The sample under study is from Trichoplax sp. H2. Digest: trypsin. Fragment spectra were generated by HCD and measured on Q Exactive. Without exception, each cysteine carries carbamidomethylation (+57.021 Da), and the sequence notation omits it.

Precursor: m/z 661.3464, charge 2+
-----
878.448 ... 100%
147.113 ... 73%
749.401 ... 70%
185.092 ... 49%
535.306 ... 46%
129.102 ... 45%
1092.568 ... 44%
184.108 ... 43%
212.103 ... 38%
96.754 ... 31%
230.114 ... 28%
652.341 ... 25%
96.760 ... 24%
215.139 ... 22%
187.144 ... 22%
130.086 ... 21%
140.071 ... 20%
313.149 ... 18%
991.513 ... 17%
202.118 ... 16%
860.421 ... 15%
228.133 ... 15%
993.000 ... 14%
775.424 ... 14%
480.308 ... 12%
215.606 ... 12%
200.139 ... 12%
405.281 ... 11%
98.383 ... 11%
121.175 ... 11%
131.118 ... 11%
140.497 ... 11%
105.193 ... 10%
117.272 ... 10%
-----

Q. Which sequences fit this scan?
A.
1) QTTLEDVTSTVK [confident]

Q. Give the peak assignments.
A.
m/z 129.102: y1-H2O
m/z 130.086: y1-NH3
m/z 147.113: y1
m/z 187.144: TL-CO internal
m/z 202.118: a2
m/z 212.103: b2-H2O
m/z 215.139: TL internal
m/z 230.114: b2
m/z 313.149: b3-H2O
m/z 535.306: y5
m/z 652.341: precursor-H2O++
m/z 749.401: y7
m/z 860.421: y8-H2O
m/z 878.448: y8
m/z 991.513: y9
m/z 1092.568: y10